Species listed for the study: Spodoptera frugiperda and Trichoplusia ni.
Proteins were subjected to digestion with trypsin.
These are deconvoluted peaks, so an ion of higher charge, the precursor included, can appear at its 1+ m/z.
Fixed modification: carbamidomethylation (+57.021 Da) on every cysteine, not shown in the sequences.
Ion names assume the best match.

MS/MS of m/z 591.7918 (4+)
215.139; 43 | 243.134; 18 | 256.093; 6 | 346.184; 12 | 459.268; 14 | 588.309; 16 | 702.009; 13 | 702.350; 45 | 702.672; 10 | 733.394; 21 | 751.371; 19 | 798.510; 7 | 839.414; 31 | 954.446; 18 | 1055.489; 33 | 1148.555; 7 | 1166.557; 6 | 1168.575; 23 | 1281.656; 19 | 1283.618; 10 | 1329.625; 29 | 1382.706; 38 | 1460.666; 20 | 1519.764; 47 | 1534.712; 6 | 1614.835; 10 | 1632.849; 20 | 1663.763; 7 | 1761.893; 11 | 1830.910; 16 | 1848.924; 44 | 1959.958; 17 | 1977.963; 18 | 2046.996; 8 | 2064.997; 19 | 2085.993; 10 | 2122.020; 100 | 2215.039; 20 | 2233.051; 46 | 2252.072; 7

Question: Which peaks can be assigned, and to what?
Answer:
| m/z | ion |
|---|---|
| 346.184 | y_4 |
| 459.268 | y_5 +L |
| 588.309 | y_6 +E |
| 702.350 | y_7 +N |
| 839.414 | y_8 +H |
| 954.446 | y_9 +D |
| 1055.489 | y_10 +T |
| 1168.575 | y_11 +I |
| 1281.656 | y_12 +L |
| 1382.706 | y_13 +T |
| 1519.764 | y_14 +H |
| 1632.849 | y_15 +L |
| 1761.893 | y_16 +E |
| 1848.924 | y_17 +S |
| 1977.963 | y_18 +E |
| 2064.997 | y_19 +S |
| 2122.020 | y_20 +G |
| 243.134 | b_2 +LE |
| 1614.835 | y_15-18 |
| 1830.910 | y_17-18 |
| 1959.958 | y_18-18 |
| 2046.996 | y_19-18 |
| 2233.051 | y_21-18 |
| 215.139 | a_2 |

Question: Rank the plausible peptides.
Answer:
1. LEGSESELHTLITDHNELGGGR | firm